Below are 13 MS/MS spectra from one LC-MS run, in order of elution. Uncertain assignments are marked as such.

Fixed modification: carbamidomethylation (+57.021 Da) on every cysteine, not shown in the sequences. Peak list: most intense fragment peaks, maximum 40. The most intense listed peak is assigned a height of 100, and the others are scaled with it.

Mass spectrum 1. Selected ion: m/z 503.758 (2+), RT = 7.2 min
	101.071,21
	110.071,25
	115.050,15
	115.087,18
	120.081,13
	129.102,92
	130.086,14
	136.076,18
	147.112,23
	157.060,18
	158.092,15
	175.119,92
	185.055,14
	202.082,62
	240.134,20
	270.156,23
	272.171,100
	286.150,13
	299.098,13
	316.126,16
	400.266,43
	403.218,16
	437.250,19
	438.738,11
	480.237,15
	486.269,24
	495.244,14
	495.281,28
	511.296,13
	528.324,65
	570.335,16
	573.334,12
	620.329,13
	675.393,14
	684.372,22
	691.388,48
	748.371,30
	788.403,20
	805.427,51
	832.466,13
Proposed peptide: unidentified
Neutral mass: 1005.501 Da

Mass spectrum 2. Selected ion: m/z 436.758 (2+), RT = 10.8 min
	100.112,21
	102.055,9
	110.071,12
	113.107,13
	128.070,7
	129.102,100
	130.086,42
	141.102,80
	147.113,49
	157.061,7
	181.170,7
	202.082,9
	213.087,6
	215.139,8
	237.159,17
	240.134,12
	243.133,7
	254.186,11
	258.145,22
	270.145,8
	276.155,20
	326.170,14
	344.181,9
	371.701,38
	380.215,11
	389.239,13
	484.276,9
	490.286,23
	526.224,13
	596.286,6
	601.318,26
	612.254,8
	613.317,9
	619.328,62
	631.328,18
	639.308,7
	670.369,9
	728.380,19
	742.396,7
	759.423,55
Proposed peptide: no confident match
Neutral mass: 871.501 Da

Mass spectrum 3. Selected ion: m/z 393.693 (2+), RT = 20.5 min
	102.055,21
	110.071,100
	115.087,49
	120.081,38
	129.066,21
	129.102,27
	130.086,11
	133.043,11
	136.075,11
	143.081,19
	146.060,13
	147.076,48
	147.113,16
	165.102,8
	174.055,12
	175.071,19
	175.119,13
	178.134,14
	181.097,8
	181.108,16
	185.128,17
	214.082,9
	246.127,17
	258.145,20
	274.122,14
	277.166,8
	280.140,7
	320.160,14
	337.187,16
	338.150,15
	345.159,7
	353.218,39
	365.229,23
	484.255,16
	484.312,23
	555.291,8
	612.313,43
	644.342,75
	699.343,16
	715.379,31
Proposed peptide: SSGAFW(+3.99)K, 0.90
Calculated monoisotopic mass: 785.3708 Da
Bonds covered: 6 of 6
Neutral mass: 785.371 Da
Ions assigned:
m/z 147.113: y1
m/z 337.187: y2
m/z 484.255: y3
m/z 555.291: y4
m/z 612.313: y5
m/z 699.343: y6
m/z 175.071: b2
m/z 129.102: y1-H2O
m/z 130.086: y1-NH3
m/z 320.160: y2-NH3
m/z 214.082: b3-H2O
m/z 147.076: a2
m/z 120.081: imm. F

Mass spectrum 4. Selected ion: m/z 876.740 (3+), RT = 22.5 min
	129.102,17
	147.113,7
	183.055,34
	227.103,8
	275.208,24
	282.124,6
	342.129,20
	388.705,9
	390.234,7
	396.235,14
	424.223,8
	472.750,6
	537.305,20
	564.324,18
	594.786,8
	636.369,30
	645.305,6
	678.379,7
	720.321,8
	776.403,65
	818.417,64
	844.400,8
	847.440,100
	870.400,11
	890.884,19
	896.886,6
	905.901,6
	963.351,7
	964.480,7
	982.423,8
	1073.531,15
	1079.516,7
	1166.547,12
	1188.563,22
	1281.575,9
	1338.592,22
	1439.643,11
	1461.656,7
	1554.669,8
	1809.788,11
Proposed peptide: STQKTQTDCKCTADSETPSPISGK as its M+1 isotope, 0.25
Neutral mass: 2627.198 Da (M+1 peak)
Ions assigned:
m/z 147.113: y1
m/z 1188.563: y12
m/z 594.786: y12++
m/z 645.305: y13++
m/z 1338.592: b11
m/z 1439.643: b12
m/z 720.321: b12++
m/z 129.102: y1-H2O
m/z 870.400: prec-H2O+++

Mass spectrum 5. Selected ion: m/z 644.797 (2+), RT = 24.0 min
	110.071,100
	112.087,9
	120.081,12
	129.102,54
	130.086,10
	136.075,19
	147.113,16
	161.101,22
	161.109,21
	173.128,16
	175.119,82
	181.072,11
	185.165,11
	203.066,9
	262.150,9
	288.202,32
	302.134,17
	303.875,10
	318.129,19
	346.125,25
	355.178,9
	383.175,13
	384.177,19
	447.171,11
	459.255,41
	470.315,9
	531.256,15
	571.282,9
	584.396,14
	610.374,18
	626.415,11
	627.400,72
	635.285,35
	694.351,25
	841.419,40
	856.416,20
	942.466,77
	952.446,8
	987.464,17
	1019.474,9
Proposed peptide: SDVMYTDW(+15.99)KK, 0.30
Neutral mass: 1287.579 Da
Ions assigned:
m/z 147.113: y1
m/z 856.416: y6
m/z 987.464: y7
m/z 203.066: b2
m/z 302.134: b3
m/z 129.102: y1-H2O
m/z 130.086: y1-NH3
m/z 136.075: imm. Y

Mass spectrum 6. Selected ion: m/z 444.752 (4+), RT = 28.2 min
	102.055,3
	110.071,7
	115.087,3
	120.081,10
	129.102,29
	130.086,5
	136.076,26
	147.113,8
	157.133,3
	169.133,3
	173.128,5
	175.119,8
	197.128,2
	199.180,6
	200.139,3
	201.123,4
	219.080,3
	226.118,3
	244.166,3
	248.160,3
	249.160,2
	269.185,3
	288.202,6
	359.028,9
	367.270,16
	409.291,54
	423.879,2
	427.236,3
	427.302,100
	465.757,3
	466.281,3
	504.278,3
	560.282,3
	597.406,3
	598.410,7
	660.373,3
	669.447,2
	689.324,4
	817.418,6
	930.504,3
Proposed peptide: AKIANAYIIKEHFEK as its M+1 isotope, 0.90
Calculated monoisotopic mass: 1773.9778 Da
Bonds covered: 6 of 14
Neutral mass: 1774.979 Da (M+1 peak)
Ions assigned:
m/z 147.113: y1
m/z 560.282: y4
m/z 689.324: y5
m/z 817.418: y6
m/z 930.504: y7
m/z 465.757: y7++
m/z 200.139: b2
m/z 129.102: y1-H2O
m/z 130.086: y1-NH3
m/z 102.055: imm. E
m/z 110.071: imm. H
m/z 120.081: imm. F
m/z 136.076: imm. Y

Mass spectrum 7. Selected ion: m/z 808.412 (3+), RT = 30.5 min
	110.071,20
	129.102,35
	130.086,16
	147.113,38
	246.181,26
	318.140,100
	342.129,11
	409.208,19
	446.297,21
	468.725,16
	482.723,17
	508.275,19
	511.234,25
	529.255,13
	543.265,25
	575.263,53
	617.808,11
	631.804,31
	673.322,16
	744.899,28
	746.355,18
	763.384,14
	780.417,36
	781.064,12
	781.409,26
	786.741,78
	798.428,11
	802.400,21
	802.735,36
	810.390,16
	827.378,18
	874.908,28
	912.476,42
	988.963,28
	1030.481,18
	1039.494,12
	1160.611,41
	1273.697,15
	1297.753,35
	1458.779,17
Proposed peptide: ANIMKLGDGLFLQCCREVAAR as its M+1 isotope, 0.55
Neutral mass: 2422.214 Da (M+1 peak)
Ions assigned:
m/z 511.234: y8++
m/z 575.263: y9++
m/z 631.804: y10++
m/z 1160.611: b11
m/z 1273.697: b12
m/z 802.400: prec-NH3+++
m/z 802.735: prec-NH3+++ isotope

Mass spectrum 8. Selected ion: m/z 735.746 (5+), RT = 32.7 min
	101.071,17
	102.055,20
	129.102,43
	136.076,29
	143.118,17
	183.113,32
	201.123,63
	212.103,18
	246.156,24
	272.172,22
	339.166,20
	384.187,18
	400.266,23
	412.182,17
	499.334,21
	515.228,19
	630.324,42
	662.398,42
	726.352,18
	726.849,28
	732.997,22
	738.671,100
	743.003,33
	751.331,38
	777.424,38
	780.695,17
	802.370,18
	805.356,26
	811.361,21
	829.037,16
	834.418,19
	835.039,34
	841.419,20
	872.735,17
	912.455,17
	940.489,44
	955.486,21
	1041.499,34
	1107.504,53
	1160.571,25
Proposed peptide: EVQKYPNAELAW(+31.99)CQEEHKNQGYYDYVKPR, 0.40
Neutral mass: 3673.694 Da
Ions assigned:
m/z 272.172: y2
m/z 400.266: y3
m/z 499.334: y4
m/z 662.398: y5
m/z 777.424: y6
m/z 940.489: y7
m/z 1160.571: y9
m/z 834.418: y13++
m/z 1107.504: y17++
m/z 738.671: y17+++
m/z 835.039: y19+++
m/z 872.735: y20+++
m/z 811.361: b13++
m/z 339.166: b3-H2O
m/z 630.324: b5-H2O
m/z 841.419: b7-H2O
m/z 912.455: b8-H2O
m/z 1041.499: b9-H2O
m/z 802.370: b13-H2O++
m/z 102.055: a1
m/z 201.123: a2
m/z 212.103: internal PN
m/z 412.182: internal PNAE
m/z 101.071: imm. Q
m/z 136.076: imm. Y

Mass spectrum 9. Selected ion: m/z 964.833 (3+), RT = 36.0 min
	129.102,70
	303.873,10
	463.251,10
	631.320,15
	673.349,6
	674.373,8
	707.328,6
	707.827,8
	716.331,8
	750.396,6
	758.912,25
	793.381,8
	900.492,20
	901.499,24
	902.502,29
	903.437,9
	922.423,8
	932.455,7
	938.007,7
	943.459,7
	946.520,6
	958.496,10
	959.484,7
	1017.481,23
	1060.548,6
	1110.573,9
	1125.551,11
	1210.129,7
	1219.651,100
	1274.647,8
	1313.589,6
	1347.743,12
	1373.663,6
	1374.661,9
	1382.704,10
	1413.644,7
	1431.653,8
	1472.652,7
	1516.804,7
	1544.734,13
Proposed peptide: KSQESLTENPSETLKPATSISSISQTK as its M+1 isotope, 0.90
Calculated monoisotopic mass: 2890.4771 Da
Bonds covered: 10 of 26
Neutral mass: 2891.477 Da (M+1 peak)
Ions assigned:
m/z 463.251: y4
m/z 750.396: y7
m/z 1219.651: y12
m/z 1347.743: y13
m/z 674.373: y13++
m/z 938.007: y18++
m/z 1210.129: y23++
m/z 1274.647: y24++
m/z 673.349: b6
m/z 903.437: b8
m/z 1017.481: b9
m/z 1431.653: b13
m/z 716.331: b13++
m/z 1544.734: b14
m/z 129.102: y1-H2O
m/z 1313.589: b12-NH3
m/z 1413.644: b13-H2O
m/z 707.328: b13-H2O++
m/z 958.496: prec-H2O+++
m/z 707.827: b13-H2O++ isotope

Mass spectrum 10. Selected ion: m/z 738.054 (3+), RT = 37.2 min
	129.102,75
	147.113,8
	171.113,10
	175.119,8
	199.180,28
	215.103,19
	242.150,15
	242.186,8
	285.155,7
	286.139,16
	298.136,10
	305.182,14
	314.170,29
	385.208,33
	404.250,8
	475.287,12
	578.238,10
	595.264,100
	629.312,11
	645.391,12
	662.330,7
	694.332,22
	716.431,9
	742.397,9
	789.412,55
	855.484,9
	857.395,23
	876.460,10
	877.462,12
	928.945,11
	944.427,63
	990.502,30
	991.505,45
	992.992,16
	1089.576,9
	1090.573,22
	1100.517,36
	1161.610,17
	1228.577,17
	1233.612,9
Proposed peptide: LLKEEELKQGVSYVPYCR as its M+1 isotope, 0.99
Calculated monoisotopic mass: 2210.1405 Da
Bonds covered: 11 of 17
Neutral mass: 2211.140 Da (M+1 peak)
Ions assigned:
m/z 175.119: y1
m/z 595.264: y4
m/z 298.136: y4++
m/z 694.332: y5
m/z 857.395: y6
m/z 944.427: y7
m/z 1100.517: y9
m/z 1228.577: y10
m/z 928.945: y15++
m/z 992.992: y16++
m/z 662.330: y16+++
m/z 742.397: b6
m/z 855.484: b7
m/z 578.238: y4-NH3
m/z 199.180: a2
m/z 242.186: internal LK
m/z 285.155: internal QGV

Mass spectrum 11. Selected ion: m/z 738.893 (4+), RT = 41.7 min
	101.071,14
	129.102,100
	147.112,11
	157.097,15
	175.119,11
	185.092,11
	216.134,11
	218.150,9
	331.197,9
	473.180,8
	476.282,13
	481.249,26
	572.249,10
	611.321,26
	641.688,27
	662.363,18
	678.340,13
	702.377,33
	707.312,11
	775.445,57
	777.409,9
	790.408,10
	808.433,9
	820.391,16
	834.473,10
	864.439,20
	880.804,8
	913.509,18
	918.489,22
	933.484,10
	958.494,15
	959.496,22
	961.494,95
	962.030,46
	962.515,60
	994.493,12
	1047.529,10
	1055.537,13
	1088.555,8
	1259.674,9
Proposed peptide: SPQCVLESKPPLATSGPLKPSVSDTSIR as its M+1 isotope, 0.90
Calculated monoisotopic mass: 2950.5434 Da
Bonds covered: 12 of 27
Neutral mass: 2951.543 Da (M+1 peak)
Ions assigned:
m/z 175.119: y1
m/z 476.282: y4
m/z 678.340: y6
m/z 777.409: y7
m/z 864.439: y8
m/z 961.494: y9
m/z 481.249: y9++
m/z 808.433: y16++
m/z 913.509: y18++
m/z 962.030: y19++
m/z 641.688: y19+++
m/z 185.092: b2
m/z 473.180: b4
m/z 572.249: b5
m/z 157.097: a2
m/z 101.071: imm. Q

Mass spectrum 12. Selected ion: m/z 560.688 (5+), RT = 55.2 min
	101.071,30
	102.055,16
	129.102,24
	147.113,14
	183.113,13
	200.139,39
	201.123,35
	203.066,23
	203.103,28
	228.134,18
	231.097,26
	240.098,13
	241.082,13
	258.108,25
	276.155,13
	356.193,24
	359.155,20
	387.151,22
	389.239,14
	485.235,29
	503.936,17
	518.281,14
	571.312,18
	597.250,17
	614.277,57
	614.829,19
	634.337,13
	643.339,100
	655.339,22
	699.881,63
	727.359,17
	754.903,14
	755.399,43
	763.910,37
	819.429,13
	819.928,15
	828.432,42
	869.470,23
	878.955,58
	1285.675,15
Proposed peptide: NLQEEISDLTEQLGSSGKTIHELEK as its M+1 isotope, 0.99
Calculated monoisotopic mass: 2797.3981 Da
Bonds covered: 18 of 24
Neutral mass: 2798.404 Da (M+1 peak)
Ions assigned:
m/z 147.113: y1
m/z 276.155: y2
m/z 389.239: y3
m/z 518.281: y4
m/z 655.339: y5
m/z 869.470: y7
m/z 571.312: y10++
m/z 614.829: y11++
m/z 1285.675: y12
m/z 643.339: y12++
m/z 699.881: y13++
m/z 763.910: y14++
m/z 828.432: y15++
m/z 878.955: y16++
m/z 228.134: b2
m/z 356.193: b3
m/z 485.235: b4
m/z 614.277: b5
m/z 727.359: b6
m/z 129.102: y1-H2O
m/z 634.337: y12-H2O++
m/z 754.903: y14-H2O++
m/z 755.399: y14-NH3++
m/z 819.429: y15-H2O++
m/z 597.250: b5-NH3
m/z 200.139: a2
m/z 183.113: internal IS-H2O
m/z 201.123: internal IS
m/z 203.066: internal SD
m/z 203.103: internal TE-CO
m/z 231.097: internal TE
m/z 240.098: internal QE-H2O
m/z 258.108: internal QE
m/z 359.155: internal TEQ
m/z 387.151: internal QEE
m/z 101.071: imm. Q
m/z 102.055: imm. E
m/z 819.928: y15-H2O++ isotope

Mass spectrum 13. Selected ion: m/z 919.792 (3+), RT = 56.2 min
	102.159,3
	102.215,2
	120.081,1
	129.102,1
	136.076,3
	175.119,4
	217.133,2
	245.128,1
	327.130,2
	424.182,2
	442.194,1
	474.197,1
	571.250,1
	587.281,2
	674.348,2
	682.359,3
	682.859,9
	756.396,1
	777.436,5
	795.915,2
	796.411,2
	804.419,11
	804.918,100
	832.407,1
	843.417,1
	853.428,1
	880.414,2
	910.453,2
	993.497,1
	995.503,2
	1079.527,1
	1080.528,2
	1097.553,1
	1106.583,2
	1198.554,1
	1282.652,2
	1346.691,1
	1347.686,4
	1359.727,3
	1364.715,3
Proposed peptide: GINDSKDLPEEYLSSIYEEIEGKK as its M+1 isotope, 0.60
Neutral mass: 2756.354 Da (M+1 peak)
Ions assigned:
m/z 995.503: y8
m/z 1282.652: y11
m/z 843.417: b8
m/z 1198.554: b11
m/z 129.102: y1-H2O
m/z 136.076: imm. Y

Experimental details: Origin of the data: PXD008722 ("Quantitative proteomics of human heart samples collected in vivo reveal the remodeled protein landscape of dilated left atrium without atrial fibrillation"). The specimen is from Homo sapiens. Conditions of this sample: material: right atrium biopsy; clinical group: mitral valve regurgitation; fraction: 2. Proteolysis: trypsin. Acquisition: HCD on Q Exactive.